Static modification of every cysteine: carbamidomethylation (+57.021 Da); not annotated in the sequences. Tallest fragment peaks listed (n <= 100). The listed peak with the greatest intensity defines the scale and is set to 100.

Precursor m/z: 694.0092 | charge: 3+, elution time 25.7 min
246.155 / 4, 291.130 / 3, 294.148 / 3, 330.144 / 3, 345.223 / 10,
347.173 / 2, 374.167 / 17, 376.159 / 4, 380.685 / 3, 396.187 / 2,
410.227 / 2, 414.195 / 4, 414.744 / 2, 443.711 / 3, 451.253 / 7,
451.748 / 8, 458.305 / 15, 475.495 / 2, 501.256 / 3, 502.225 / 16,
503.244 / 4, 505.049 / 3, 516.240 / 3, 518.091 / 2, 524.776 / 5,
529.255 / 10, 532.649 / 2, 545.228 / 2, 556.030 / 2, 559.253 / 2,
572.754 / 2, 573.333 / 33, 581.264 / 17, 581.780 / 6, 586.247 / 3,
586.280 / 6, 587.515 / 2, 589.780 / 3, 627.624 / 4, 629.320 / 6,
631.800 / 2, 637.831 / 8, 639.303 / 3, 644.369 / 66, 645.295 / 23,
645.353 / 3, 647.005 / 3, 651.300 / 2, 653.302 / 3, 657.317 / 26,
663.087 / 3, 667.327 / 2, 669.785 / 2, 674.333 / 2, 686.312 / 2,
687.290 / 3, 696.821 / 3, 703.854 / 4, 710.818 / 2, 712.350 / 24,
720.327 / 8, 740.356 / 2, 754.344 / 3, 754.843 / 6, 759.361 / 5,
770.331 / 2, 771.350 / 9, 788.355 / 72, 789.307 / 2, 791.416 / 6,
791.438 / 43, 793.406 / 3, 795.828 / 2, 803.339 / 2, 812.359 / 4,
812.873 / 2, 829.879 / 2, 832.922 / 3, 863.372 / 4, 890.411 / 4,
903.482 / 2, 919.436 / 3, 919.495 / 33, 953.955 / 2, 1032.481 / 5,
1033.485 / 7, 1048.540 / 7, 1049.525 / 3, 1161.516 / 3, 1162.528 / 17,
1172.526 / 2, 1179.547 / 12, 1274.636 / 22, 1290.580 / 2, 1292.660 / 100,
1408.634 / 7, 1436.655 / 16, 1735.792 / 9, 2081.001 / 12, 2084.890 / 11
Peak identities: y2 246.16, y3 345.22, PFE internal 374.17, y4 458.31, PFEQ internal 502.23, y9++ 524.78, b5 529.26, b11-NH3++ 572.75, y5 573.33, b11++ 581.26, b6 586.28, a7 629.32, y11-H2O++ 637.83, b7-H2O 639.30, y6 644.37, b12++ 645.30, b7 657.32, y12++ 712.35, PFEQFA internal 720.33, b14++ 754.34, b14++ isotope 754.84, b8 788.36, y7 791.44, b15-NH3++ 803.34, y15++ 832.92, y8 919.50, b10 1032.48, b10 isotope 1033.49, y9 1048.54, b11 1161.52, y11-H2O 1274.64, y11 1292.66, b13 1436.66, b16 1735.79
Shortlist:
1. DKGDLGAMPFEQFADLVAR	99%
Elemental formula: C92H142N24O29S; Monoisotopic mass: 2079.0095 Da; Share of listed intensity explained: 72%; Bond coverage: 13 of 18; Organism: Akkermansia muciniphila; Order not shown by the fragments: D1-D4, P9-F10, A18-R19

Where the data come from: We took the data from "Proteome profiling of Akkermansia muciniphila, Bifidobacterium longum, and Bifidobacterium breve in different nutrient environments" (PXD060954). Taxon: Akkermansia muciniphila ATCC BAA-835. enzyme=trypsin. The data come from timsTOF Pro.